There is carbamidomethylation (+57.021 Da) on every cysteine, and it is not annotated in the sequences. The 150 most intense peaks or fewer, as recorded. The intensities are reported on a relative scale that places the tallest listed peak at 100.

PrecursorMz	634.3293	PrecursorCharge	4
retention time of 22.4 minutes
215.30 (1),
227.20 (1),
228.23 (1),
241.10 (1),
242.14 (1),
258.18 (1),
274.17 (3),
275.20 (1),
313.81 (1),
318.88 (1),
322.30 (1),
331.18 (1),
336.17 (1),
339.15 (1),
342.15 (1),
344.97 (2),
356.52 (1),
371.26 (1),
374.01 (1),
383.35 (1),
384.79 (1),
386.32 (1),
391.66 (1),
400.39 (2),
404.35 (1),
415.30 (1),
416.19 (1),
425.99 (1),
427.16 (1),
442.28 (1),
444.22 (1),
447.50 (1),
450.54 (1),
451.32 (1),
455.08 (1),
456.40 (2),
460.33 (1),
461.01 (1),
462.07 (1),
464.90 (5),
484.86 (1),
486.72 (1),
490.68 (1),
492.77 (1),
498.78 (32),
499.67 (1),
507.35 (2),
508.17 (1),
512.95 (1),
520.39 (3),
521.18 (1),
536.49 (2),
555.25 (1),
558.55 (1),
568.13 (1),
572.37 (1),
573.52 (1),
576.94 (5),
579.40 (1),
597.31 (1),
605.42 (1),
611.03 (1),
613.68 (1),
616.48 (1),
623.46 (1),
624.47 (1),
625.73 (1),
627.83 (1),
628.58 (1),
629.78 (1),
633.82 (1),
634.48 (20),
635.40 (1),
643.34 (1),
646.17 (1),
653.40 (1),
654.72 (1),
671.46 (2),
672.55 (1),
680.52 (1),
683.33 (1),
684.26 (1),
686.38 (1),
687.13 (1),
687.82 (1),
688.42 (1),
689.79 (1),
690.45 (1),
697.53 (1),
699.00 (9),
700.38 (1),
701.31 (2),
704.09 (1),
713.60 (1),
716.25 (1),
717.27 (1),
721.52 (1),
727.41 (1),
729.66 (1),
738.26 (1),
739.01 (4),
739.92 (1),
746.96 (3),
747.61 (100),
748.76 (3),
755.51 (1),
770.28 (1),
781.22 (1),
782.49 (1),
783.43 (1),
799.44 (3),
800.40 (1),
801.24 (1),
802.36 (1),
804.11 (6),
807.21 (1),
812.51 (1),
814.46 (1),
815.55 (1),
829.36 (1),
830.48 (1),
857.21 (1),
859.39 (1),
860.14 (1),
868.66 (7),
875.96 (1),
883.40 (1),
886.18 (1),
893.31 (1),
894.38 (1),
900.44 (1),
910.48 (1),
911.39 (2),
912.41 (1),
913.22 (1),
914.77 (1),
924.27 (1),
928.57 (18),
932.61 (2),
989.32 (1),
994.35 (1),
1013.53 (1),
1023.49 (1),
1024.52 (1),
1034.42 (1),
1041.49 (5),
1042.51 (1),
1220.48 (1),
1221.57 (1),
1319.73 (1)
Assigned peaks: 747.61 y13^2; 498.78 y13^3; 928.57 b8; 699.00 y12^2; 868.66 y15^2; 804.11 y14^2; 576.94 y10^2; 1041.49 b9; 464.90 b8^2; 799.44 b7; 274.17 y2; 520.39 y9^2; 400.39 b7^2; 671.46 b6; 911.39 b8-NH3; 1042.51 b9 13C; 800.40 b7 13C; 912.41 b8-NH3 13C; 672.55 b6 13C
Candidate sequences:
* VKSENLQEIPEDIANRTHGEVR (confidence 0.99)
Mass error: -0.2 ppm
Backbone bonds with an ion: 8 of 21
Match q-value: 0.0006
Protein match: Protein unc-87 (unc-87, P37806)
Organism: Caenorhabditis elegans
Neutral mass: 2533.288 Da
Order not shown by the fragments: V1-L6, E11-D12, A14-E20, V21-R22

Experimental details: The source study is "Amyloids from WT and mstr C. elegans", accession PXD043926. The sample was sourced from Caenorhabditis elegans. Sample conditions: strain: N2; genotype: wild type; material: whole worms; time: young adult; extract: amyloid enrichment (water-recovered, NaCl-precipitated insoluble fraction). Protease used: trypsin. These are HCD spectra acquired on Orbitrap Fusion Lumos. Expect fragment mass errors of up to 0.5 m/z.